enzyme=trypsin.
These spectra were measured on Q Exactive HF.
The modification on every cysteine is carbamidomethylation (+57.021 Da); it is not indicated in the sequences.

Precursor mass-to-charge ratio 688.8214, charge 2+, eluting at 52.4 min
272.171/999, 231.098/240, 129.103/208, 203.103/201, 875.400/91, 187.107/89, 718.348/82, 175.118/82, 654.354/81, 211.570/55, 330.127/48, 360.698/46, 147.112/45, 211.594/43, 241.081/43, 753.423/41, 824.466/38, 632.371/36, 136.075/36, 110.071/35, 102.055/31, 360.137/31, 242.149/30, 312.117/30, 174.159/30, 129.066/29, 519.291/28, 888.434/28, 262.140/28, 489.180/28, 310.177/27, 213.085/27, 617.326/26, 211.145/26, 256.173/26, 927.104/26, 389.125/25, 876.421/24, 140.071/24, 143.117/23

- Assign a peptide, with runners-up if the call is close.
  TEEEAVAM(+15.99)IDPR 99%

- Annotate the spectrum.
  102.055 → E immonium
175.118 → y1
203.103 → a2
213.085 → b2-H2O
231.098 → b2
242.149 → int AVA
272.171 → y2
312.117 → int EEA-H2O
330.127 → int EEA
360.137 → b3
489.180 → b4
654.354 → y6-CH4SO
718.348 → y6
753.423 → y7-CH4SO

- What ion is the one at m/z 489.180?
  The peak at m/z 489.180 is the ion b4, which here means the first 4 residues (TEEE), charge 1+.

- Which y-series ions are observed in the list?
  y1, y2 and y6.